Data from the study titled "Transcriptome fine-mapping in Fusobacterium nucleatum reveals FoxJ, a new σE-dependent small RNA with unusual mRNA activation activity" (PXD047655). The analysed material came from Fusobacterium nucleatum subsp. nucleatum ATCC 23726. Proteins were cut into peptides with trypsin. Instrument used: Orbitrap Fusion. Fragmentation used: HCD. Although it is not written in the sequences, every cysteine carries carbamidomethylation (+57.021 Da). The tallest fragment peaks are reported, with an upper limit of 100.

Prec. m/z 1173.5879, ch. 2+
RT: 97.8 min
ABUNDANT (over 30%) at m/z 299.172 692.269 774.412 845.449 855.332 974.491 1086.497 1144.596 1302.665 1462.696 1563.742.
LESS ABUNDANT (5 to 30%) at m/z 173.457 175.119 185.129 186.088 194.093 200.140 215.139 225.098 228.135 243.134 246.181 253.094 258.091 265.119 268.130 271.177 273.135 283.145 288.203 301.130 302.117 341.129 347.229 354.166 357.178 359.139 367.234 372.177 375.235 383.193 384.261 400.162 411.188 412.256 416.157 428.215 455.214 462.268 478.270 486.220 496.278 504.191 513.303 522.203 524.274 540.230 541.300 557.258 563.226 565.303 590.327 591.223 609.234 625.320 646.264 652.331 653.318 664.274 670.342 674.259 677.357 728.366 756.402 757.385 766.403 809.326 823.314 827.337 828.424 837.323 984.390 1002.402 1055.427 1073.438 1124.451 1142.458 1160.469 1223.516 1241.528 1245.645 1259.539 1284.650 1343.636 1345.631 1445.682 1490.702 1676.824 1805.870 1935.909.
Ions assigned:
y1: 175.119
y2: 288.203
y3: 375.235
y4: 462.268
y5: 590.327
y6: 677.357
y7: 774.412
y8: 845.449
y9: 974.491
y11: 1144.596
y12: 1245.645
y13: 1302.665
y14: 1462.696
y15: 1563.742
y16: 1676.824
y17: 1805.870
b2: 185.129
b3: 299.172
b4: 412.256
b5: 541.300
b6: 670.342
y7-H2O: 756.402
y7-NH3: 757.385
y8-NH3: 828.424
y13-H2O: 1284.650
y14-NH3: 1445.682
b5-NH3: 524.274
b6-H2O: 652.331
b6-NH3: 653.318
b7-NH3: 766.403
a3: 271.177
a4: 384.261
a5: 513.303
AN internal: 186.088
NL-CO internal: 200.140
LT internal: 215.139
NL internal: 228.135
LE internal: 243.134
LEE-H2O internal: 354.166
NLE internal: 357.178
LEE internal: 372.177
ANLE internal: 428.215
NLEE internal: 486.220
Possible sequences:
* LANLEELTCGTGLEAPSQSSLR (prob. 99%)
Molecular formula: C97H164N28O37S
Cleavages seen: 19 of 21
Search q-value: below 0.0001
From protein: Valine--tRNA ligase (valS, D5RDI2)
Taxon: Fusobacterium nucleatum
Neutral mass: 2345.161 Da
Residues the ladder does not order: L1-A2, G12-L13